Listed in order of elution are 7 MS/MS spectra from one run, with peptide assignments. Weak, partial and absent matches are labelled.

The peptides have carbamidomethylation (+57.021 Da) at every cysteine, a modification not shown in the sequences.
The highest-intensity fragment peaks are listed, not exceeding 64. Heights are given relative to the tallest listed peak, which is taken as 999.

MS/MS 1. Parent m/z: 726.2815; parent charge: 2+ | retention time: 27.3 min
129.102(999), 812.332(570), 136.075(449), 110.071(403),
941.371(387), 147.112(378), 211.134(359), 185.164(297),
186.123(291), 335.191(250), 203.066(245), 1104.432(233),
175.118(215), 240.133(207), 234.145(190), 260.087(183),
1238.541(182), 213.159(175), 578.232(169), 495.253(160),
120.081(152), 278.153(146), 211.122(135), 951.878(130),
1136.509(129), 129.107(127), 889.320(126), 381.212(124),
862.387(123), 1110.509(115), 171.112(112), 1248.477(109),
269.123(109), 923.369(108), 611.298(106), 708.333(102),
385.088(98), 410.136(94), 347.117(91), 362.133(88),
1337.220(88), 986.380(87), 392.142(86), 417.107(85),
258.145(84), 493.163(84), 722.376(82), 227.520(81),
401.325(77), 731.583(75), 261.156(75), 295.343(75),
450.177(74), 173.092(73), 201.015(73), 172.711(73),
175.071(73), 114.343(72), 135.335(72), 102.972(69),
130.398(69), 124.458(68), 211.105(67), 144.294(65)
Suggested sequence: SDGSYESFQCDR selected as M+1 (0.99)
Molecular formula: C58H83N17O25S
Observed mass: 1450.548 Da (M+1 peak)
Ions assigned:
120.081,imm. F
136.075,imm. Y
175.071,a2
175.118,y1
203.066,b2
260.087,b3
347.117,b4
450.177,y3
578.232,y4
812.332,y6
923.369,y7-H2O
941.371,y7
1104.432,y8
1248.477,y10

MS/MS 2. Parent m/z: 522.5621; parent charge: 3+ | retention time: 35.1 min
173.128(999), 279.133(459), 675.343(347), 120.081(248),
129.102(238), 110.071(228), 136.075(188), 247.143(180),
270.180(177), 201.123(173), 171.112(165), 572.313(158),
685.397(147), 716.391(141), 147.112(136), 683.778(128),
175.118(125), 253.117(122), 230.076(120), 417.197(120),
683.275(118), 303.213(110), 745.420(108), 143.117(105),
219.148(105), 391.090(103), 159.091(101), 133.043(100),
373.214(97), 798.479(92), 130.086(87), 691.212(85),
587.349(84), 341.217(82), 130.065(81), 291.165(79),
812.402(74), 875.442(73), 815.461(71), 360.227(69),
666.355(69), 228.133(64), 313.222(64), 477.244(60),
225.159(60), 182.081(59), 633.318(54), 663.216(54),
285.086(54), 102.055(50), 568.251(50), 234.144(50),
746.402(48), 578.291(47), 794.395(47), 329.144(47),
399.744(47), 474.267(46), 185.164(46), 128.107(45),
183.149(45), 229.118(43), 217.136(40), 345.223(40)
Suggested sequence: SLDDCYHPAW(+15.99)GTK (0.70)
Observed mass: 1564.664 Da
Ions assigned:
110.071,imm. H
129.102,y1-H2O
130.086,y1-NH3
133.043,imm. C(cam)
136.075,imm. Y
147.112,y1
159.091,imm. W
173.128,a2
201.123,b2
391.090,internal DDC
568.251,y9(2+)
578.291,y5
675.343,y6
683.275,y11(2+)
683.778,y11(2+) isotope
794.395,y7-H2O
812.402,y7

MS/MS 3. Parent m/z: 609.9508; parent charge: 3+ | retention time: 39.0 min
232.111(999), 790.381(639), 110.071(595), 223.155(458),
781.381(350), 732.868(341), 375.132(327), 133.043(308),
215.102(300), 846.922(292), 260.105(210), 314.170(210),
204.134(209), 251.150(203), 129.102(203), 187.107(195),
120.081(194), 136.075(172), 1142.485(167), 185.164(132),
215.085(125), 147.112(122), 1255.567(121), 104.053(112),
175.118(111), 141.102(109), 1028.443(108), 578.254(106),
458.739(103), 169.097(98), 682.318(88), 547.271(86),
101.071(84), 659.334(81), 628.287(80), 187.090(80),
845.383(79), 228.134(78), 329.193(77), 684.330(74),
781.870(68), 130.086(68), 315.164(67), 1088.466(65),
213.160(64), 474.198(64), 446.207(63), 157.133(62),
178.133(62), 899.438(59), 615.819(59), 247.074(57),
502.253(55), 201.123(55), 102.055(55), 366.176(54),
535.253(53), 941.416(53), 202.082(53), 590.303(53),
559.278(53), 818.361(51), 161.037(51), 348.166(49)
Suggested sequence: CVDVVLNSCPHDLDGK (0.99)
Molecular formula: C75H122N22O27S2
Mass error: +0.8 ppm
Observed mass: 1826.831 Da
Ions assigned:
110.071,imm. H
129.102,y1-H2O
130.086,y1-NH3
133.043,a1
147.112,y1
185.164,internal VL-CO
187.107,y2-NH3
202.082,internal NS
204.134,y2
213.160,internal VL
215.102,internal VD
228.134,internal LN
232.111,a2
260.105,b2
314.170,internal VDV
315.164,internal LNS
366.176,internal HDL
375.132,b3
446.207,a4
474.198,b4
547.271,y5
578.254,internal PHDLD
628.287,y11(2+)
684.330,y6
781.381,y7
941.416,y8
1028.443,y9
1142.485,y10
1255.567,y11

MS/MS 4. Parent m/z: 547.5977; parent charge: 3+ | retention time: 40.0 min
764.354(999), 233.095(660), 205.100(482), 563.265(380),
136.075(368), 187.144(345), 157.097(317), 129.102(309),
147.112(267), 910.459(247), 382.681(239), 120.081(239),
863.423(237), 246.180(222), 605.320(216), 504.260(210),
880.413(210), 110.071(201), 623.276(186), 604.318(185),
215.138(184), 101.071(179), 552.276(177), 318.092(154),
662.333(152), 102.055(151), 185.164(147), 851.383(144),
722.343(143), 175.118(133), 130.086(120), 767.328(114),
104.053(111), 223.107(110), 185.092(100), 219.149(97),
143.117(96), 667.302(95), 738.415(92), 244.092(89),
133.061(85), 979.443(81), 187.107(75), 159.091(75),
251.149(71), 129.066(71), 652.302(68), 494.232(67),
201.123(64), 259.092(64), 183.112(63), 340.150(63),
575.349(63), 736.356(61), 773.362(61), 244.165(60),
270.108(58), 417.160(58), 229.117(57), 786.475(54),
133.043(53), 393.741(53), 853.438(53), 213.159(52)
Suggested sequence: no confident match
Observed mass: 1639.771 Da

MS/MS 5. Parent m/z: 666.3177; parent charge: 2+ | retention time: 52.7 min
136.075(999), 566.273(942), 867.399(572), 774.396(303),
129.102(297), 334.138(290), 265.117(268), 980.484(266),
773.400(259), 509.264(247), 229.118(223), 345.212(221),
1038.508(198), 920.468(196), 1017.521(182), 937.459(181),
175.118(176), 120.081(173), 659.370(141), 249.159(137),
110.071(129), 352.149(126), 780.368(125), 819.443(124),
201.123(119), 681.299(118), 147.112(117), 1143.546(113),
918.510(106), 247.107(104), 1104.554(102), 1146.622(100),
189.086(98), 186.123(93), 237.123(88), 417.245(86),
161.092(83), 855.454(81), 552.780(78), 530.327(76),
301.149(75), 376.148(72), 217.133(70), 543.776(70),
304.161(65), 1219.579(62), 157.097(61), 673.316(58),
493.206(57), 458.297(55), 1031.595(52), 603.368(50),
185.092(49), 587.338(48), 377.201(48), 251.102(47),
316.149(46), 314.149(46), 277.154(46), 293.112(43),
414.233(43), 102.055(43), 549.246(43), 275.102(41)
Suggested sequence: EYTYDELLER selected as M+1 (0.99)
Molecular formula: C59H87N13O22
Observed mass: 1330.621 Da (M+1 peak)
Ions assigned:
102.055,a1
136.075,imm. Y
175.118,y1
265.117,a2
275.102,b2-H2O
293.112,b2
304.161,y2
376.148,b3-H2O
417.245,y3
530.327,y4
659.370,y5
774.396,y6
937.459,y7
1038.508,y8

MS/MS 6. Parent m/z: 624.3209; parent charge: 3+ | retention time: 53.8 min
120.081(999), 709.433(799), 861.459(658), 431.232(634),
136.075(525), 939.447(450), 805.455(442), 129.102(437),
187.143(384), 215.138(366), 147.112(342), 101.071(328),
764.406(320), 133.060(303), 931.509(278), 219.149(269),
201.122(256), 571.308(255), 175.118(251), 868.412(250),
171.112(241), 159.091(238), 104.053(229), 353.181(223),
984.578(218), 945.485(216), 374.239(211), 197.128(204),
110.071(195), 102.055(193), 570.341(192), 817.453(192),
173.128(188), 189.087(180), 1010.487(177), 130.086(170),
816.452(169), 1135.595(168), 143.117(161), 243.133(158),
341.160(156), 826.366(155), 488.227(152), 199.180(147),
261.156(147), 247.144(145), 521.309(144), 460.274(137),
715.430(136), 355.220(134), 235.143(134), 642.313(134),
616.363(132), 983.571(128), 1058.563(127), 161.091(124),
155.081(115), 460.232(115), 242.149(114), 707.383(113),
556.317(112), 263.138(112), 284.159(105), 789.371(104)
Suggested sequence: ITIGH(+15.99)DSAGAAPGWFLNK (0.65)
Observed mass: 1869.941 Da
Ions assigned:
110.071,imm. H
120.081,imm. F
129.102,y1-H2O
130.086,y1-NH3
147.112,y1
159.091,imm. W
187.143,a2
197.128,b2-H2O
215.138,b2
261.156,y2
341.160,internal PGW
374.239,y3
431.232,y7(2+)
488.227,internal PGWF
521.309,y4
707.383,y5
764.406,y6
861.459,y7
868.412,b9
939.447,b10
1010.487,b11

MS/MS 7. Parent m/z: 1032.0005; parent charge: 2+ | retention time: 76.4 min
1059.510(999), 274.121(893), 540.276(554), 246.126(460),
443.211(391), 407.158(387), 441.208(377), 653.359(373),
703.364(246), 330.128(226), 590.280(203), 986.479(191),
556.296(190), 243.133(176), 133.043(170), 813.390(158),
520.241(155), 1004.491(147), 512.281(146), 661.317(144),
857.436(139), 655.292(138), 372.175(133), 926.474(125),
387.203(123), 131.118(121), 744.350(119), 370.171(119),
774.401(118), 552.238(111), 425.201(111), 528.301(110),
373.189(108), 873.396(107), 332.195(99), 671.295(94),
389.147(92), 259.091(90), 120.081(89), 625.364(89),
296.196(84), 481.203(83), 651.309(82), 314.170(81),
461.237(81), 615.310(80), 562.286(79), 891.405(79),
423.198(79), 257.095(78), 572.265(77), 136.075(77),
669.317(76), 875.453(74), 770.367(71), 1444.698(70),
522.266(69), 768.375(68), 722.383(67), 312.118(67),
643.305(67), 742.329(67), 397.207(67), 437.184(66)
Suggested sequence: VE(+14.02)EALFATEPGSGAAVLCLD (0.80); VEE(+14.02)ALFATEPGSGAAVLCLD (0.05)
Same sequence; the site is what is uncertain.
Observed mass: 2061.986 Da
Ions assigned (top candidate):
120.081,imm. F
133.043,imm. C(cam)
243.133,b2
314.170,internal EAL
332.195,internal ALF
370.171,internal PGSGA
372.175,b3
373.189,internal VLC
387.203,internal LCL
389.147,y3-H2O
407.158,y3
425.201,b4-H2O
441.208,internal PGSGAA
443.211,b4
461.237,internal EALF
520.241,y4
528.301,a5
556.296,b5
703.364,b6
774.401,b7
857.436,b8-H2O
875.453,b8
986.479,b9-H2O
1004.491,b9
1059.510,y11
1444.698,b15

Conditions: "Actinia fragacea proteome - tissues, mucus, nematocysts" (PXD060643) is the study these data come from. Sampled organism(s): Actinia fragacea. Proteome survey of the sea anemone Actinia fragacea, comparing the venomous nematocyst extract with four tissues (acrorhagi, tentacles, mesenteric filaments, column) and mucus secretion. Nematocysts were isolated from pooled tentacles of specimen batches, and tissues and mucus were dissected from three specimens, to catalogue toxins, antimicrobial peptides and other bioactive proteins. Sample conditions: material: nematocysts; extract: SDT buffer protein extract, trypsin digest. The protein sample was treated with trypsin for digestion. Spectra were acquired on Q Exactive HF.